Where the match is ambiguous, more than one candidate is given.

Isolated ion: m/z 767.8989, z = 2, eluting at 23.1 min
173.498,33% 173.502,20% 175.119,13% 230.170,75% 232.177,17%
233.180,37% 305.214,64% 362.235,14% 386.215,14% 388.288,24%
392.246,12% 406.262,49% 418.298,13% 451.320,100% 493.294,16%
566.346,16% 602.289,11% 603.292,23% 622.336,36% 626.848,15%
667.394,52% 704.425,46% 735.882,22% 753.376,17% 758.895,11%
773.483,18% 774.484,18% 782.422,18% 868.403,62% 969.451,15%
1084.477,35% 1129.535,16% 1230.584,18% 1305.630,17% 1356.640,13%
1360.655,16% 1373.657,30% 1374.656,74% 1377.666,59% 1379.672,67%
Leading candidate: (+304.21)-TSEMDTDK(+304.21)
Match probability: 99%
Modified residues: a TMTpro tag on the N-terminus and a TMTpro tag on K8
Elemental formula: C51[13C]14H109N11[15N]4O24S
Calculated monoisotopic mass: 1533.7842 Da
Share of listed intensity explained: 41%
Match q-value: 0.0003
From protein: 60S ribosomal export protein NMD3 (Nmd3, F6PUQ7)
Residues: 392-399
Protein's organism: Rattus norvegicus
Precursor neutral mass: 1533.783 Da
Order not shown by the fragments: none
Annotated peaks:
173.498,33%(?) 173.502,20%(?) 175.119,13%(?) 230.170,75%(?) 232.177,17%(?)
233.180,37%(?) 305.214,64%(whole tag) 362.235,14%(?) 386.215,14%(?) 388.288,24%(?)
392.246,12%(?) 406.262,49%(b(1)+) 418.298,13%(?) 451.320,100%(y(1)+) 493.294,16%(b(2)+)
566.346,16%(y(2)+) 602.289,11%(?) 603.292,23%(?) 622.336,36%(b(3)+) 626.848,15%(?)
667.394,52%(y(3)+) 704.425,46%(?) 735.882,22%(?) 753.376,17%(b(4)+) 758.895,11%(parent-H2O++)
773.483,18%(?) 774.484,18%(?) 782.422,18%(y(4)+) 868.403,62%(b(5)+) 969.451,15%(b(6)+)
1084.477,35%(b(7)+) 1129.535,16%(y(7)+) 1230.584,18%(?) 1305.630,17%(?) 1356.640,13%(?)
1360.655,16%(?) 1373.657,30%(?) 1374.656,74%(?) 1377.666,59%(?) 1379.672,67%(?)

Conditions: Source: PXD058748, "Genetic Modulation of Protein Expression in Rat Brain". Sample: Rattus norvegicus. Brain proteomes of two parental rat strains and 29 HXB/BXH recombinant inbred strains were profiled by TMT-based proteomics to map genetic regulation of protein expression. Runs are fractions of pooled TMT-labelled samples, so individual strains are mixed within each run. Sample conditions: material: whole brain. The enzyme used for digestion was trypsin. The instrument in this experiment was Orbitrap Fusion; ions were fragmented by HCD.